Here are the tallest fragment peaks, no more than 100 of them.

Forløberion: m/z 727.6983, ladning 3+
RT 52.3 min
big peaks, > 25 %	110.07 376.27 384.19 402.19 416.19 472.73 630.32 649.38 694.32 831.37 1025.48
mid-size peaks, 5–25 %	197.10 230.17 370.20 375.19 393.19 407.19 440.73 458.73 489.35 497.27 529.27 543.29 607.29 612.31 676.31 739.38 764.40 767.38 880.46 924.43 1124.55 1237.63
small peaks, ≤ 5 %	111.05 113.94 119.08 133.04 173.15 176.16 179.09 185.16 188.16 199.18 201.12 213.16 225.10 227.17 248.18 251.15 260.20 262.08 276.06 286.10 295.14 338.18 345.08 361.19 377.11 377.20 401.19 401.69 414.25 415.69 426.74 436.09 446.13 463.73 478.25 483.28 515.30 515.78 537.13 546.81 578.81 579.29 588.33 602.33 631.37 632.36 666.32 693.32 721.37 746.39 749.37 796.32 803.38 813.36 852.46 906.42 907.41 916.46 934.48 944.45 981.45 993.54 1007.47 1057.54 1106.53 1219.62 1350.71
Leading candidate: [TMT6plex]-M[Oxidation]TESHLLVTC[Carbamidomethyl]DC[Carbamidomethyl]LK[TMT6plex] [almost certain, 99%]
Chemical formula: C86[13C]8H159N21[15N]2O29S3
Precursor error: -14.4 ppm
Bond coverage: 13 of 13
Protein: DCC-interacting protein 13-alpha (Appl1, Q8K3H0)
Position in protein: 539-552
Taxon: Mus musculus
Measured neutral mass: 2180.073 Da
Order not fixed by the main ion series: none
Peak assignments: 110.07 Imm-H; 416.19 b5(2+); 694.32 b4; 1025.48 y6; 649.38 y3; 630.32 b4-CH4SO; 376.27 y1; 472.73 b6(2+); 831.37 b5; 764.40 y4; 924.43 y5; 767.38 b5-CH4SO; 607.29 b3; 407.19 b5-H2O(2+); 1124.55 y7; 230.17 whole tag; 489.35 y2; 543.29 b3-CH4SO; 676.31 b4-H2O; 1237.63 y8; 529.27 b7(2+); 197.10 internal-SH-CO; 880.46 b6-CH4SO; 803.38 a5; 666.32 a4; 993.54 b7-CH4SO; 377.11 internal-TC[Carbamidomethyl]D; 276.06 internal-C[Carbamidomethyl]D; 133.04 Imm-C(cam); 199.18 internal-LL-CO; 227.17 internal-LL; 262.08 internal-TC[Carbamidomethyl]; 1007.47 y6-H2O; 813.36 b5-H2O; 436.09 internal-C[Carbamidomethyl]DC[Carbamidomethyl]; 944.45 b6; 185.16 internal-LV-CO; 377.20 b1; 225.10 internal-SH; 1106.53 y7-H2O; 201.12 internal-VT; 338.18 internal-SHL; 478.25 b2; 251.15 internal-HL; 1350.71 y9; 579.29 a3; 916.46 a6; 213.16 internal-LV; 1057.54 b7; 463.73 b6-H2O(2+); 907.41 y5-NH3; 632.36 y3-NH3; 631.37 y3-H2O; 578.81 b8(2+); 906.42 y5-H2O; 414.25 b2-CH4SO; 537.13 internal-TC[Carbamidomethyl]DC[Carbamidomethyl]; 1219.62 y8-H2O; 746.39 y4-H2O

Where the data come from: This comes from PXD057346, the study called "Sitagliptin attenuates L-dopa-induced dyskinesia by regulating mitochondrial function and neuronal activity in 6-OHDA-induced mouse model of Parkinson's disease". Source organism: Mus musculus. The sample: run type: fraction series; material: striatum; mixed conditions: vehicle + L-dopa and sitagliptin + L-dopa; fraction: fraction 01. Digestion: trypsin. Instrument: Orbitrap Exploris 240, HCD.